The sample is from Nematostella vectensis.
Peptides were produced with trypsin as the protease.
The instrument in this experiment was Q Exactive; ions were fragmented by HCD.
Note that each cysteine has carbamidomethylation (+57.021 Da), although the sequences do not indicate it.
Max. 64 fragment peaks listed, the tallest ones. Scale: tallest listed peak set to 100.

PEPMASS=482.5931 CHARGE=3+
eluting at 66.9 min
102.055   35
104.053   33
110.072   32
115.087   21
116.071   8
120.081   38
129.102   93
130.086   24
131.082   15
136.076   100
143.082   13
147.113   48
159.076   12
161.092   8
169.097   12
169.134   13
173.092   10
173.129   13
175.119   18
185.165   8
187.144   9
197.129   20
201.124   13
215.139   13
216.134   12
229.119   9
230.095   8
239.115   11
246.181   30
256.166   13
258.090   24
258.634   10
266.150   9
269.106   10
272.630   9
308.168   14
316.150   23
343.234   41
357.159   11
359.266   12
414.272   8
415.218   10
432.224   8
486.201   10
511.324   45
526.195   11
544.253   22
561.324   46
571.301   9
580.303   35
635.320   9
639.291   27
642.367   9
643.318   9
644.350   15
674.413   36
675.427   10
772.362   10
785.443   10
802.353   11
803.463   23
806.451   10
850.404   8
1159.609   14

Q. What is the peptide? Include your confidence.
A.
1. ASKPCVEISDIVK | very high

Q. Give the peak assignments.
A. y1-18 129.102, y1 147.113, y5 561.324, y6 674.413, Imm-E 102.055, y10^2 580.303, y2 246.181, y1-17 130.086, y7 803.463, internal-ISD 316.150, b5 544.253, a2 131.082, y11^2 644.350, y10 1159.609, y3 359.266, b2 159.076, internal-PCV 357.159, b7 772.362, y7-18 785.443, internal-PCVE 486.201, internal-SDIV 415.218, y10-18^2 571.301, b5^2 272.630, b6 643.318
Likely co-fragmented peptide: MHGAEIYMPAPVK, charge 3, m/z 481.91; its peaks: b2 269.106, y3 343.234, y4 414.272, y5 511.324, b6 639.291, y6 642.367, b7 802.353